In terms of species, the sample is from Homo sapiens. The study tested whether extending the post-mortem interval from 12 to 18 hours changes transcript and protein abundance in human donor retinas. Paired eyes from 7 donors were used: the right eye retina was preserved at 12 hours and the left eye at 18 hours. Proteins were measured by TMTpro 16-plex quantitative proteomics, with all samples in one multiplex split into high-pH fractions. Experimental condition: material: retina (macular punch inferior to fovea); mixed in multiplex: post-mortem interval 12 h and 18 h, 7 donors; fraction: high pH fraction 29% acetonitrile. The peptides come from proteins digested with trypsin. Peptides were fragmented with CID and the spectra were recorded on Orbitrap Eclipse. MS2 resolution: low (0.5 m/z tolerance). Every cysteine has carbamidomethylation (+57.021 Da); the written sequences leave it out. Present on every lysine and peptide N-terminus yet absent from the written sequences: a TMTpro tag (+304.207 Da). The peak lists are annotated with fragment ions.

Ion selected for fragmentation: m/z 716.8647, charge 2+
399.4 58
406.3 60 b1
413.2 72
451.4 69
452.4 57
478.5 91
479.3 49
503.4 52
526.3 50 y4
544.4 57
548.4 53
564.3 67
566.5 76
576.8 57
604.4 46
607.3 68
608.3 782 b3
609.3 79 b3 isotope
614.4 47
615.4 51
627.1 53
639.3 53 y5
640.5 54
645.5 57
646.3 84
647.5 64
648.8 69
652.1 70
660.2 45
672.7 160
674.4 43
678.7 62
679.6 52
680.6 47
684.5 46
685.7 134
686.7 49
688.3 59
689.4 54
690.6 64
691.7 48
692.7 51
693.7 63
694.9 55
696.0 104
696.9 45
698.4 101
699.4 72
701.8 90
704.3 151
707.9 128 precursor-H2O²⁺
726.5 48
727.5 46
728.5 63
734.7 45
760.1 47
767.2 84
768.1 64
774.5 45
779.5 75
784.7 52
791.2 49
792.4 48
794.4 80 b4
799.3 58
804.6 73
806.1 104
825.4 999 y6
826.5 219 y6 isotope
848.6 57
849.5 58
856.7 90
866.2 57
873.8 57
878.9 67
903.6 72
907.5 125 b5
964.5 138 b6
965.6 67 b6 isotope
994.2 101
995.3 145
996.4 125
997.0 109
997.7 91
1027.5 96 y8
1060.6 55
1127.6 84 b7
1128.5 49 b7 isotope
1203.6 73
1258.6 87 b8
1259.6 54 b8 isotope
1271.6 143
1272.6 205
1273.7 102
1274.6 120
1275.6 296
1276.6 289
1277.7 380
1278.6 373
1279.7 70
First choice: TSDWLGYMR (high)
PTMs: only the fixed ones
Chemical formula: C58[13C]7H98N14[15N]2O18S
Calculated monoisotopic mass: 1431.7141 Da
Precursor mass error: +0.5 ppm
Explained intensity: 31%
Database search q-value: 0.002
Species: Homo sapiens
Neutral mass: 1431.715 Da
Order not shown by the fragments: S2-D3